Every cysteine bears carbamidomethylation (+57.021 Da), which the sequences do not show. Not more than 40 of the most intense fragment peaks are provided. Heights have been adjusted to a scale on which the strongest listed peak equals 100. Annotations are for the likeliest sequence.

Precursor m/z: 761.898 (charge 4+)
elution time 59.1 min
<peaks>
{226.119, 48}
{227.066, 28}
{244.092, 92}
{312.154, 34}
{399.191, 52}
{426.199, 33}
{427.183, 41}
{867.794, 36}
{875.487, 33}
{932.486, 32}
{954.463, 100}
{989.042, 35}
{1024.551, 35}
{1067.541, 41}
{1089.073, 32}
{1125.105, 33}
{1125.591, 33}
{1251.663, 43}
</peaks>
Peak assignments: 226.119 -> internal-PQ; 227.066 -> b_2-NH3; 244.092 -> b_2; 426.199 -> b_4-H2O; 427.183 -> b_4-NH3; 867.794 -> y_24^3+; 875.487 -> y_16^2+; 932.486 -> y_17^2+; 954.463 -> y_9; 989.042 -> y_18^2+; 1024.551 -> y_19^2+; 1067.541 -> y_10; 1089.073 -> y_20^2+; 1251.663 -> y_12
Candidate: QDISPQQAEALNEQLKALIEENGGHIAK (prob. 0.90)
PTMs: none
Elemental formula: C130H214N38O46
Monoisotopic mass: 3043.5574 Da
Share of listed intensity explained: 81%
Bonds covered: 10 of 27
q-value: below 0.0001
Protein match: Small ribosomal subunit protein bS6 (rpsF, B8GVN6)
Position in protein: 12-39
Taxon: Caulobacter vibrioides
Neutral mass: 3043.563 Da
Order not fixed by the main ion series: Q1-D2, I3-S4, P5-A8, E13-K16, A17-L18, E20-K28

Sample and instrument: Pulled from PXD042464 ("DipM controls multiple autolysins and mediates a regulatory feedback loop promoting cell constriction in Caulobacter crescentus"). This sample is of Caulobacter vibrioides origin. Recorded for this sample: strain: NA1000 derivative; material: cells; extract: anti-FLAG co-immunoprecipitation after formaldehyde crosslinking. The proteins had been digested by trypsin. MS instrument: Q Exactive Plus | fragmentation: HCD.